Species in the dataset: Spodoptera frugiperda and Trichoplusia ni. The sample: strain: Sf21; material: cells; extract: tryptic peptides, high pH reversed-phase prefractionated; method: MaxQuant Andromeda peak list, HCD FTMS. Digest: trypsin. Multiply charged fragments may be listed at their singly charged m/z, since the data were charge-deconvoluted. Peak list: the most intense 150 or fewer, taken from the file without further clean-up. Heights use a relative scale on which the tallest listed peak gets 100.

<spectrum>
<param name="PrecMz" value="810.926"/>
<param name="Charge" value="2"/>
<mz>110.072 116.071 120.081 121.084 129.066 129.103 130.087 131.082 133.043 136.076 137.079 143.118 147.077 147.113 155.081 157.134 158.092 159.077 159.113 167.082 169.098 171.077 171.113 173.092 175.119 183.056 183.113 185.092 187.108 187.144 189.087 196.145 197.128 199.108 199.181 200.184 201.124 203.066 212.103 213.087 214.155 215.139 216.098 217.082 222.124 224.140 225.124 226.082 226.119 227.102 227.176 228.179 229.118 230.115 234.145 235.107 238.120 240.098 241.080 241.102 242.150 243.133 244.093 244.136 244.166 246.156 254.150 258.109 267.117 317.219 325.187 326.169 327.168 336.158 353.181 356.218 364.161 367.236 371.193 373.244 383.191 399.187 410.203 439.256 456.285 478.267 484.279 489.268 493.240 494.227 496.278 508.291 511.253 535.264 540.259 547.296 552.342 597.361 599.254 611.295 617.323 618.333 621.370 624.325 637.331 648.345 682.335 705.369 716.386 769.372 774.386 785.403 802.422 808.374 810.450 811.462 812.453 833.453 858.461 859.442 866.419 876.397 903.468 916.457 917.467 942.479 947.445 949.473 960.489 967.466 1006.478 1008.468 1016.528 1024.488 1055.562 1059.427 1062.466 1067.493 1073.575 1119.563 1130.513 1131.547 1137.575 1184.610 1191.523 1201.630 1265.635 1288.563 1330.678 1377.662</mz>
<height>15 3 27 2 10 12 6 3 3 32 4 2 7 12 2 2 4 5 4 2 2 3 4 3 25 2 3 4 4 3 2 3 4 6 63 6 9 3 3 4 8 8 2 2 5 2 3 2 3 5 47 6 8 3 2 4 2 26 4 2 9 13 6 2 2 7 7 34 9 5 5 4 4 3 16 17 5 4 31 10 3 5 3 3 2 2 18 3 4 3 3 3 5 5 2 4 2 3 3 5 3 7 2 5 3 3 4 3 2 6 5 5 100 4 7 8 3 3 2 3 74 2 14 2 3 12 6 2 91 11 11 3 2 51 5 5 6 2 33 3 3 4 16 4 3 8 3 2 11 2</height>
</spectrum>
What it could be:
* IIEQLGTPSAAFM[Oxidation]AR - secure, 99%
PTMs: oxidation on M13; Elemental formula: C71H117N19O22S; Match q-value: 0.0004; Precursor neutral mass: 1619.837 Da
Peak identities: y1 175.12, y2 246.16, y4 540.26, y5 611.30, y6 682.34, y7 769.37, y8 866.42, y9 967.47, y10 1024.49, y11 1137.58, y12 1265.64, b2 227.18, b3 356.22, b4 484.28, b5 597.36, y1-NH3 158.09, y5-CH4SO 547.30, y6-CH4SO 618.33, y7-CH4SO 705.37, y8-CH4SO 802.42, y9-CH4SO 903.47, y10-CH4SO 960.49, y10-H2O 1006.48, y11-CH4SO 1073.58, y11-H2O 1119.56, y12-CH4SO 1201.63, y13-CH4SO 1330.68, a2 199.18, a4 456.29, internal GT-CO 131.08, internal LG-CO 143.12, internal GT 159.08, internal PS-H2O 167.08, internal LG 171.11, internal PS 185.09, internal TP 199.11, internal SAA-H2O 212.10, internal QL-CO 214.16, internal IE-CO 215.14, internal IE-H2O 225.12, internal SAA 230.12, internal EQ-H2O 240.10, internal QL 242.15, internal IE 243.13, internal EQ 258.11, internal PSAA 327.17, internal IEQ-H2O 353.18, internal IEQ 371.19, immonium F 120.08, immonium F+i 121.08, a2+i 200.18, b2+i 228.18, internal EQ-H2O+i 241.10, internal IE+i 244.14